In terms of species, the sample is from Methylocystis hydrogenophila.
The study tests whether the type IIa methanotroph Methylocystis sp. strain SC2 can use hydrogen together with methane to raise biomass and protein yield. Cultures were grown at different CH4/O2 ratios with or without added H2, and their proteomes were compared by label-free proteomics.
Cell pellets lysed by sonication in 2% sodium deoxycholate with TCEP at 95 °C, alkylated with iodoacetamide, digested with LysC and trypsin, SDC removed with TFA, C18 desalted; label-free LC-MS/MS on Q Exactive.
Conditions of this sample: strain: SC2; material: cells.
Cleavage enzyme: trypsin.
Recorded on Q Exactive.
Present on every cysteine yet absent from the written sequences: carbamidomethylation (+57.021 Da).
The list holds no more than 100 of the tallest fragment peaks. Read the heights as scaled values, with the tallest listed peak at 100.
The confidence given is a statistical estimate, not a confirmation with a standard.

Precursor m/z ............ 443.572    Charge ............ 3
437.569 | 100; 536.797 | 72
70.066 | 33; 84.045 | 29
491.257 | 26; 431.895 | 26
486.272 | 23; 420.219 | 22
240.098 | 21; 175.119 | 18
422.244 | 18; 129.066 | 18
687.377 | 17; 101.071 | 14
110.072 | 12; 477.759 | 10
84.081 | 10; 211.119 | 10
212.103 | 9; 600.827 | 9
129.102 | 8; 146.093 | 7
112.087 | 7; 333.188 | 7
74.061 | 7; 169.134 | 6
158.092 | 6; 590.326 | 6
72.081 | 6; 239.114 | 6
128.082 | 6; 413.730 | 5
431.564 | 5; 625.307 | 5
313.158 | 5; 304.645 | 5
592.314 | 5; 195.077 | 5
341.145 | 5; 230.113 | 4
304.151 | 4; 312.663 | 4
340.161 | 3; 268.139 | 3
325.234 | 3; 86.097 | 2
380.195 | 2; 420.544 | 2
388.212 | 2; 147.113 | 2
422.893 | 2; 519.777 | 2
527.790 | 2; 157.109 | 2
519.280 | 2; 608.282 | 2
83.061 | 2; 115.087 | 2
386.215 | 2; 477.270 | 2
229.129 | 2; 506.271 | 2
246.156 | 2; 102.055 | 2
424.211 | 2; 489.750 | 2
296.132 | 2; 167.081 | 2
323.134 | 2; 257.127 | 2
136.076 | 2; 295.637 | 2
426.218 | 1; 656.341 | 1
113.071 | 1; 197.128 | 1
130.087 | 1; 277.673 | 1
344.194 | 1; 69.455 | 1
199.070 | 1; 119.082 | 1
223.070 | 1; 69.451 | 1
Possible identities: {"QQTQRPVASSAR": 0.99}
Modifications: none; Formula: C53H93N21O19; Calculated mass: 1327.6957 Da; Bonds covered: 11 of 11; Protein match: TonB-dependent siderophore receptor (F7D13_07260, A0ABX6EGC7); Residues: 66-77; Measured neutral mass: 1327.694 Da; Residues whose order the peaks leave open: none
Fragment ions: 175.119 (y1), 246.156 (y2), 333.188 (y3), 420.219 (y4), 491.257 (y5), 590.326 (y6), 687.377 (y7), 344.194 (y7++), 422.244 (y8++), 486.272 (y9++), 536.797 (y10++), 600.827 (y11++), 257.127 (b2), 157.109 (y1-H2O), 158.092 (y1-NH3), 413.730 (y8-NH3++), 477.270 (y9-H2O++), 477.759 (y9-NH3++), 527.790 (y10-H2O++), 592.314 (y11-NH3++), 239.114 (b2-H2O), 240.098 (b2-NH3), 340.161 (b3-H2O), 341.145 (b3-NH3), 625.307 (b5-NH3), 312.663 (b5-H2O++), 313.158 (b5-NH3++), 101.071 (a1), 229.129 (a2), 437.569 (precursor-H2O+++), 169.134 (internal PV-CO), 197.128 (internal PV), 212.103 (internal QT-H2O), 230.113 (internal QT), 386.215 (internal TQR), 70.066 (immonium P), 72.081 (immonium V), 74.061 (immonium T), 84.045 (immonium Q-NH3), 112.087 (immonium R-NH3)